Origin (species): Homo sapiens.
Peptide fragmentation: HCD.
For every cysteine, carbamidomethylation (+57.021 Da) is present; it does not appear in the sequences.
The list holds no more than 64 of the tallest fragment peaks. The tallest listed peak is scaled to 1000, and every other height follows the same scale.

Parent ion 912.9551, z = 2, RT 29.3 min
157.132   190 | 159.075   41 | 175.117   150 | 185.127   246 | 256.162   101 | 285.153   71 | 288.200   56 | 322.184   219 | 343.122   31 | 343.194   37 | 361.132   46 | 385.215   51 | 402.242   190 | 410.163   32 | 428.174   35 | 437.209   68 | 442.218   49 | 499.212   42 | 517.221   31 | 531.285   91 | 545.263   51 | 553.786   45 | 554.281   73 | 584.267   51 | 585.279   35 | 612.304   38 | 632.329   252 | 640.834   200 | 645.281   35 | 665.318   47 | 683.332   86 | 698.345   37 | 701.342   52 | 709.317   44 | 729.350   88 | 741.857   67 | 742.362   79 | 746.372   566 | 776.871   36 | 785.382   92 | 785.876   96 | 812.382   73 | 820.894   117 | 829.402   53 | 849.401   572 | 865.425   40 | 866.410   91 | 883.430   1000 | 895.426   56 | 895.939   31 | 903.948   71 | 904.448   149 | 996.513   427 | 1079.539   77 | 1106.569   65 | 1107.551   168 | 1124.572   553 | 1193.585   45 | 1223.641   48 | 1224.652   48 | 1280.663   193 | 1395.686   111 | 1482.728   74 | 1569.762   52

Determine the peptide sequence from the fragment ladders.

The 2+ precursor ion, m/z 912.9551, has neutral mass 1823.896 Da.

y-ion series, C-terminus onward, starting at 19.018 (water plus a proton):
y1 175.117: +156.099 = R
y2 288.200: +113.083 = L/I
y3 402.242: +114.042 = N
y4 531.285: +129.043 = E
y5 632.329: +101.044 = T
y6 746.372: +114.043 = N
y7 883.430: +137.058 = H
y8 996.513: +113.083 = L/I
y9 1124.572: +128.059 = Q
y10 1223.641: +99.069 = V
y11 1280.663: +57.022 = G
y12 1395.686: +115.023 = D
y13 1482.728: +87.042 = S
y14 1569.762: +87.034 = S
From the final y ion to the full peptide (MH+): 255.14 = unidentified residues

b ions, from the N-terminus, starting at a proton (1.007):
b2 185.127: +184.120 = perhaps A + L/I (order unknown)
b3 256.162: +71.035 = A
b4 343.194: +87.032 = S
b? 701.342: +358.148 = unidentified residues
b? 829.402: +128.060 = Q
b? 1079.539: +250.137 = perhaps H + L/I (order unknown)
b? 1193.585: +114.046 = N

Together the steps give [gap 184.120]ASSDGVQLHNTENLR, with each open stretch written as its mass. I and L are not distinguished.

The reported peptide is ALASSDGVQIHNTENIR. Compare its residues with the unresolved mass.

184.120 = AL (calculated 184.121)
The peptide's calculated mass is 1823.913 Da.

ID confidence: 99%
Peak annotations: 883.430 -> y7 | 746.372 -> y6 | 1124.572 -> y9 | 996.513 -> y8 | 632.329 -> y5 | 185.127 -> b2 | 640.834 -> y11^2 | 1280.663 -> y11 | 157.132 -> a2 | 402.242 -> y3 | 1107.551 -> y9-17 | 175.117 -> y1 | 904.448 -> parent-17^2 | 820.894 -> y15^2 | 1395.686 -> y12 | 256.162 -> b3 | 785.382 -> y14^2 | 866.410 -> y7-17 | 531.285 -> y4 | 729.350 -> y6-17 | 683.332 -> b8-18 | 742.362 -> y13^2 M+1 | 1079.539 -> b11 | 1482.728 -> y13 | 554.281 -> y9-17^2 | 812.382 -> b9-17 | 903.948 -> parent-18^2 | 285.153 -> int(GVQ) | 741.857 -> y13^2 | 1106.569 -> y9-18 | 288.200 -> y2 | 829.402 -> b9 | 1569.762 -> y14 | 701.342 -> b8 | 584.267 -> b7-18 | 385.215 -> y3-17 | 1224.652 -> y10 M+1 | 1223.641 -> y10 | 361.132 -> int(ASSD) | 1193.585 -> b12 | 553.786 -> y9-18^2 | 159.075 -> int(AS) | 865.425 -> y7-18 | 698.345 -> y12^2 | 343.194 -> b4 | 776.871 -> y14-17^2